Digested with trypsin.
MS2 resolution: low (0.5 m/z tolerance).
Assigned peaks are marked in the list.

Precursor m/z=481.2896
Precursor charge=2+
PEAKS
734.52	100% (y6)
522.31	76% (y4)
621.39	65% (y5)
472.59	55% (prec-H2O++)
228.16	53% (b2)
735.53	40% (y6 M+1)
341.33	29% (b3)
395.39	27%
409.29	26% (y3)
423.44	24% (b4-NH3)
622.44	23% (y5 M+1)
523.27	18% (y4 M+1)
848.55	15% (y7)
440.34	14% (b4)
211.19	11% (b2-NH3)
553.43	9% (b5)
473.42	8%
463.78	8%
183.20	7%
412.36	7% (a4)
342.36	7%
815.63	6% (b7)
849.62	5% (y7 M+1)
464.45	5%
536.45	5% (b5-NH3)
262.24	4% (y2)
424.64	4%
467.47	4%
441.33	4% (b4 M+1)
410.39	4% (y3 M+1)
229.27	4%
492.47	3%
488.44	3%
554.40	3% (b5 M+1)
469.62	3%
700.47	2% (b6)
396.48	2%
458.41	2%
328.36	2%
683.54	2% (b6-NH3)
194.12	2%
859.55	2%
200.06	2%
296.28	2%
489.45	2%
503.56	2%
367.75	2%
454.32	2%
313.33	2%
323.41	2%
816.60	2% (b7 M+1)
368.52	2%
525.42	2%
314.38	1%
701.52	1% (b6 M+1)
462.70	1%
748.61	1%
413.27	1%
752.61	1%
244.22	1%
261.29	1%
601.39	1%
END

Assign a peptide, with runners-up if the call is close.
LNLVLFDK [almost certain, 99%]

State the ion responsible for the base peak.
m/z 734.52 corresponds to y6, i.e. the last 6 residues (LVLFDK), charge 1+.

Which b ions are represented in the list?
b2, b3, b4, b5, b6 and b7.

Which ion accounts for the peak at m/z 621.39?
m/z 621.39 is due to y5, that is, the last 5 residues (VLFDK), charge 1+.